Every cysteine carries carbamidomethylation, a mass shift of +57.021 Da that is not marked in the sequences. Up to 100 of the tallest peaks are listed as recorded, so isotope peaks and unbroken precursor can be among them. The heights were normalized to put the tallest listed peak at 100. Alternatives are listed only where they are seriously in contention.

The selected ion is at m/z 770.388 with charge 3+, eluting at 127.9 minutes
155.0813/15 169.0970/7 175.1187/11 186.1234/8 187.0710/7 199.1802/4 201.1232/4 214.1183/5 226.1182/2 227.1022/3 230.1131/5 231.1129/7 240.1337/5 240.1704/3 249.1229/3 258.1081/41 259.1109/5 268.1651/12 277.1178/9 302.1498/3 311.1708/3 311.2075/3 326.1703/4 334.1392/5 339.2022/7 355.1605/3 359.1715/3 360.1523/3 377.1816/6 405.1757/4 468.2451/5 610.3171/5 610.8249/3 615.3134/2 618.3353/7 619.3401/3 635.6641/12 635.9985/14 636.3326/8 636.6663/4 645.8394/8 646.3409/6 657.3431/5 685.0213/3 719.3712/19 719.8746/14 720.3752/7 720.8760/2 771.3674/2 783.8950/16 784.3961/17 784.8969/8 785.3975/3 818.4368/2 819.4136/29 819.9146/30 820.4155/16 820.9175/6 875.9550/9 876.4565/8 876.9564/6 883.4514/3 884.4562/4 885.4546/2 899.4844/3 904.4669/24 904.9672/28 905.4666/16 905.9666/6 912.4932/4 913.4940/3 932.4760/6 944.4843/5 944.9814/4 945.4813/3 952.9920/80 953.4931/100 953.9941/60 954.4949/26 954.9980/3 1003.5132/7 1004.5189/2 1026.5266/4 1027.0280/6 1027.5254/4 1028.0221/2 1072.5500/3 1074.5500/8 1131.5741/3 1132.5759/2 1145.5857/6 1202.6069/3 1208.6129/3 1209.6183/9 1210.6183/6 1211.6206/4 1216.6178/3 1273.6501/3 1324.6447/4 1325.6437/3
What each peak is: y1 = 175.1187, y5 = 618.3353, y11++ = 610.3171, y12++ = 645.8394, y13++ = 719.3712, y14++ = 783.8950, y15++ = 819.4136, y16++ = 875.9550, y17++ = 904.4669, y18++ = 952.9920, y19++ = 1026.5266, b3 = 258.1081, b4 = 405.1757, y8-NH3 = 899.4844, y10-NH3 = 1131.5741, y11-NH3 = 1202.6069, y12-NH3 = 1273.6501, y18-NH3++ = 944.4843, a3 = 230.1131, a4 = 377.1816, int(PG) = 155.0813, int(PA) = 169.0970, int(GE) = 187.0710, int(EF-CO) = 249.1229, int(PGL) = 268.1651, int(EF) = 277.1178, int(FPG) = 302.1498, int(GEF) = 334.1392, int(PGLA) = 339.2022, int(PGLAE) = 468.2451, int(PGLAEF) = 615.3134, b3 isotope = 259.1109, y5 isotope = 619.3401, y12++ isotope = 646.3409, y13++ isotope = 719.8746, y13++ 2nd isotope = 720.3752, y13++ 3rd isotope = 720.8760, y14++ isotope = 784.3961, y14++ 2nd isotope = 784.8969, y14++ 3rd isotope = 785.3975, y15++ isotope = 819.9146, y15++ 2nd isotope = 820.4155, y15++ 3rd isotope = 820.9175, y16++ isotope = 876.4565, y16++ 2nd isotope = 876.9564, y17++ isotope = 904.9672, y17++ 2nd isotope = 905.4666, y17++ 3rd isotope = 905.9666, y18-NH3++ isotope = 944.9814, y18-NH3++ 2nd isotope = 945.4813, y18++ isotope = 953.4931, y18++ 2nd isotope = 953.9941, y18++ 3rd isotope = 954.4949, y19++ isotope = 1027.0280, y19++ 2nd isotope = 1027.5254, y19++ 3rd isotope = 1028.0221, y10-NH3 isotope = 1132.5759
ID: AGEFPGLAEFAATMAARPAFQR (prob. 99%)
Mods: none | Chemical formula: C104H157N29O29S | Theoretical neutral mass: 2308.1423 Da | Intensity explained: 79% | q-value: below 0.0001 | Protein match: glutathione transferase (SPO1257, Q5LU03) | Protein positions: 174-195 | Measured neutral mass: 2308.142 Da

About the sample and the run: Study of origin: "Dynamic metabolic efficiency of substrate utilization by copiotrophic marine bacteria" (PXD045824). Species listed for the study: Alteromonas macleodii and Ruegeria pomeroyi DSS-3. Sample details: strain: DSS-3; material: cells; medium: glucose + acetate. Digest: trypsin. MS instrument: Orbitrap Fusion.